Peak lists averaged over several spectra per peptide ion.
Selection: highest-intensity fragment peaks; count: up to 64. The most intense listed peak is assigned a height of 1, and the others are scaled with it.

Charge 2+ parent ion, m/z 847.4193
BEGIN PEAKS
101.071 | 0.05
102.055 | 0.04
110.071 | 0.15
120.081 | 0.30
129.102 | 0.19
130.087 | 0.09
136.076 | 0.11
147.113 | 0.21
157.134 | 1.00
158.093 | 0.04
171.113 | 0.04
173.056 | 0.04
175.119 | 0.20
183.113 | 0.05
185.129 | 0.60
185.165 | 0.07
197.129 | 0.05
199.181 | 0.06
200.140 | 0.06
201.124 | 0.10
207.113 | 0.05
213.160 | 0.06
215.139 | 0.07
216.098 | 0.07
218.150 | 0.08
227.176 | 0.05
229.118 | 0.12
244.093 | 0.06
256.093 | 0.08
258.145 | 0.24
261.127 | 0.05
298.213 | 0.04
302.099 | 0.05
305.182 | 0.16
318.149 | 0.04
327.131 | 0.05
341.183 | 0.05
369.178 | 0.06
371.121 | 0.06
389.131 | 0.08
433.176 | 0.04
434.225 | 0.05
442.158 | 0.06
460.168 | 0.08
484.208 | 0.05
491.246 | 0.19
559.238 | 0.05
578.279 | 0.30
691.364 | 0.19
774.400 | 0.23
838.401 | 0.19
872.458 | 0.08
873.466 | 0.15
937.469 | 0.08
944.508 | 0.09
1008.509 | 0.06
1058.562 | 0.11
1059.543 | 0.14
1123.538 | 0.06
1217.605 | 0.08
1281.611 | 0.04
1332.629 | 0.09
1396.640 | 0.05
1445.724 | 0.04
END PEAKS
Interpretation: AILDGTDAVM[+15.9949]LSGESAK
P(correct): 99%
Competing matches: none found
Molecular formula: C70H120N18O28S; Theoretical neutral mass: 1692.8240 Da; Bond coverage: 14 of 16; From protein: Pyruvate kinase I (pykF, P0AD61); Location: 301-317; Taxon: Escherichia coli; Order not shown by the fragments: A1-I2, G5-T6
Annotated peaks:
imm(E) 102.055
y1-H2O 129.102
y1-NH3 130.087
y1 147.113
a2 157.134
internal-AV 171.113
internal-DG 173.056
b2 185.129
internal-IL-CO 199.181
y2-H2O 200.140
y2-NH3 201.124
y2 218.150
internal-IL 227.176
internal-LD 229.118
internal-LSG 258.145
internal-M[+15.9949]L 261.127
b3 298.213
y3 305.182
internal-AVM[+15.9949] 318.149
internal-DGTD 389.131
internal-DAVM[+15.9949] 433.176
y4 434.225
y5 491.246
y6 578.279
y7 691.364
y8-CH4SO 774.400
y8 838.401
y9-CH4SO 873.466
y9 937.469
y10-CH4SO 944.508
y10 1008.509
y11-CH4SO 1059.543
y11 1123.538
y13-CH4SO 1217.605
y13 1281.611
y14-CH4SO 1332.629
y14 1396.640
y15-CH4SO 1445.724

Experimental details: Source organism: Escherichia coli. Which fragmentation method? HCD.